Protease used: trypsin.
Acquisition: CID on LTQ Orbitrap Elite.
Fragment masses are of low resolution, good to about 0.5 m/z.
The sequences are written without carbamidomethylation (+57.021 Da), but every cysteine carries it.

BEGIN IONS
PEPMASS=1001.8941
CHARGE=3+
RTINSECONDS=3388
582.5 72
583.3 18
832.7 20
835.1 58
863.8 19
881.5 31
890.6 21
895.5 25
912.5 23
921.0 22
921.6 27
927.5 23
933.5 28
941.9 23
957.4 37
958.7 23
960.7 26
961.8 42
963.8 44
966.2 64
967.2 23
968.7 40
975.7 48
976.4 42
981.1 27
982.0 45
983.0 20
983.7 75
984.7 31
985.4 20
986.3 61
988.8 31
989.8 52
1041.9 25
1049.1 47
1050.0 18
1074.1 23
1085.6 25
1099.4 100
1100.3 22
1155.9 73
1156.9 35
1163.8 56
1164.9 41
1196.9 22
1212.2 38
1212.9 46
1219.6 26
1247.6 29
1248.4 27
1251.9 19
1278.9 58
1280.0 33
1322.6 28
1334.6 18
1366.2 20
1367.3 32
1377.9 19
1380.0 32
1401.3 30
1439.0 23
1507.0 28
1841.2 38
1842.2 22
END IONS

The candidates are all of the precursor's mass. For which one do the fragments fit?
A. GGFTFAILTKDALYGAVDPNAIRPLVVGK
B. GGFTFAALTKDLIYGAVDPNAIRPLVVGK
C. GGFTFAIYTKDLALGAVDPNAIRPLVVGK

Option A: GGFTFAILTKDALYGAVDPNAIRPLVVGK. The counts of b and y ions that match are 18 for A, 13 for B and 15 for C.

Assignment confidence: confident, 99%
Ions assigned:
m/z 582.5: y11(2+)
m/z 835.1: y16(2+)
m/z 863.8: b17(2+)
m/z 881.5: y8
m/z 890.6: b9-H2O
m/z 921.0: b18(2+)
m/z 927.5: y18(2+)
m/z 960.7: b19-H2O(2+)
m/z 1049.1: y20(2+)
m/z 1099.4: y21(2+)
m/z 1155.9: y22(2+)
m/z 1163.8: y11
m/z 1164.9: y11 13C
m/z 1196.9: b23(2+)
m/z 1212.2: y23(2+)
m/z 1278.9: y12
m/z 1280.0: y12 13C
m/z 1377.9: y13
m/z 1401.3: b27(2+)
m/z 1841.2: b18
m/z 1842.2: b18 13C